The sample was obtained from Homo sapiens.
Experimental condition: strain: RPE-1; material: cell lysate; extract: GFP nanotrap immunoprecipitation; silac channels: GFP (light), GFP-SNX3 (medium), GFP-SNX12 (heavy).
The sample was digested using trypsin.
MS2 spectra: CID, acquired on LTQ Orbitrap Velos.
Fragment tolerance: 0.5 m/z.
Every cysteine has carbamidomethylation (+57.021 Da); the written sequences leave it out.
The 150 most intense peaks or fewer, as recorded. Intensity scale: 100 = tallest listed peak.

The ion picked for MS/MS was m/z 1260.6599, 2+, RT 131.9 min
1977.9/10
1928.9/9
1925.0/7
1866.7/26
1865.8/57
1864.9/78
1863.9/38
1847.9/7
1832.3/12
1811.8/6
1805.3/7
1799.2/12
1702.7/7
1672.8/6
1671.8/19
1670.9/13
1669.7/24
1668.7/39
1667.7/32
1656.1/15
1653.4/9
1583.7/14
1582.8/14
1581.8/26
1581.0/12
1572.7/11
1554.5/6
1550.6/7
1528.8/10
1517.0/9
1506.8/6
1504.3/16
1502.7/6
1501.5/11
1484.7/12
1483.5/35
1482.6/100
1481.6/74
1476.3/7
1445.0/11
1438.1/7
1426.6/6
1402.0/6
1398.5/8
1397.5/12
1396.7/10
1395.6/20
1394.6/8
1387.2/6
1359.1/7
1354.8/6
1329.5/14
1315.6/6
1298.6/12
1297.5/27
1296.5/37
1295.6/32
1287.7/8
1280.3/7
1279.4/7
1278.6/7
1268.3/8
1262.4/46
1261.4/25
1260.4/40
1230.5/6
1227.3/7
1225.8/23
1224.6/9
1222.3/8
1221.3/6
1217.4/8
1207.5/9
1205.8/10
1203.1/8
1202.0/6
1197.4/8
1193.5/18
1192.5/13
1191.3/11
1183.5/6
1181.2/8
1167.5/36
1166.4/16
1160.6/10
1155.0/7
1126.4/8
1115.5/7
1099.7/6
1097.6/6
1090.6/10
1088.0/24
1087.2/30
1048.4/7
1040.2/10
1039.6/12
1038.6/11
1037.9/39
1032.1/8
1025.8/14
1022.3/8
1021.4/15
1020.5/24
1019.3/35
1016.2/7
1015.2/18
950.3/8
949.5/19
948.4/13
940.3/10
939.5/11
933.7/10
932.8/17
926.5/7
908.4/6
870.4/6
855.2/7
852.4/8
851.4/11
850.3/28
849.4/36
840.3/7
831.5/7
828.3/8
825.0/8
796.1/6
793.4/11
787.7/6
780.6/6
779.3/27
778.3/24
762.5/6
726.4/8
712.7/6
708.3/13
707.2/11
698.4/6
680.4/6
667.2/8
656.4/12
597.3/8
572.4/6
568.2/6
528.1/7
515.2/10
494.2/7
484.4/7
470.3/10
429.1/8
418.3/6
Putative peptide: not identified
Neutral mass: 2519.305 Da